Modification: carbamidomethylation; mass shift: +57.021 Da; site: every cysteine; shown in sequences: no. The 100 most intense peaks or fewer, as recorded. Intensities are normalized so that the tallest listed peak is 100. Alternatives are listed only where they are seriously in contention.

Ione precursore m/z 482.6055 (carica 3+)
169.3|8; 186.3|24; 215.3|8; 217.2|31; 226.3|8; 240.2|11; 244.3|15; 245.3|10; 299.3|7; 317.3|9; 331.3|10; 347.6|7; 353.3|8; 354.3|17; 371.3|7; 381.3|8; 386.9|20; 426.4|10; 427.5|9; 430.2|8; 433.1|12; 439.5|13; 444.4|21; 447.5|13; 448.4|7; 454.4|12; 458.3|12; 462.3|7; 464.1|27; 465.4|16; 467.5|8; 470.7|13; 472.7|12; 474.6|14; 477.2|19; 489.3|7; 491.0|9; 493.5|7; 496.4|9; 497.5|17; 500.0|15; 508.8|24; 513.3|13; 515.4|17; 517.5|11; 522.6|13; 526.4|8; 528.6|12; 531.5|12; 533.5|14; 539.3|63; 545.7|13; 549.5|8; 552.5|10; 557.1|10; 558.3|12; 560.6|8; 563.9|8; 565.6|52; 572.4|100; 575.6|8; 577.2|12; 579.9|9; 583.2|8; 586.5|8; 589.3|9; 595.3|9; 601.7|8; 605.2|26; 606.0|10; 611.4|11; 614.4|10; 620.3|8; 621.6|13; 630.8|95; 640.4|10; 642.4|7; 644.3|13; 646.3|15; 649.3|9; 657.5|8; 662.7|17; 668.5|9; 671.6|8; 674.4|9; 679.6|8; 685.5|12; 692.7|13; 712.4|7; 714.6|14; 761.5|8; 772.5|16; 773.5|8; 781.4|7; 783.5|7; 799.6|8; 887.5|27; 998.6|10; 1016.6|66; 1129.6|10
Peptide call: GKMIEDSLKLSPK [very strong, 99%]
Elemental formula: C63H112N16O20S; Precursor error: -0.9 ppm; Cleavages seen: 9 of 12; Protein: Myomesin-1 isoform X1 (MYOM1, A0ABM5GB75); Location: 122-134; Organism: Pogona vitticeps; Order not fixed by the main ion series: G1-K2, K9-L10, P12-K13
Ions assigned:
y5+	572.4
y11++	630.8
y9+	1016.6
y10++	565.6
y8+	887.5
y9++	508.8
b2+	186.3
y8++ or y4+	444.4
y7++	386.9
y7+	772.5
y2+	244.3
y6+	685.5
b10++	558.3
y3+	331.3
y10+	1129.6
b6+	674.4
b7+	761.5
b4+	430.2
y2-H2O+	226.3
y7+ isotope	773.5
b7++	381.3
b3-H2O+	299.3

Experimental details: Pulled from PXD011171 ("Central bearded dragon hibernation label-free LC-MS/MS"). The sample was prepared from Pogona vitticeps. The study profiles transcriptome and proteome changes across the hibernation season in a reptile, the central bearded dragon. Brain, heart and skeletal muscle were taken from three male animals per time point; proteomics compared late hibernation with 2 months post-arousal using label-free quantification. The digest was prepared with trypsin. Spectra were acquired on Orbitrap Fusion Lumos. Fragment m/z values are accurate only to about 0.5.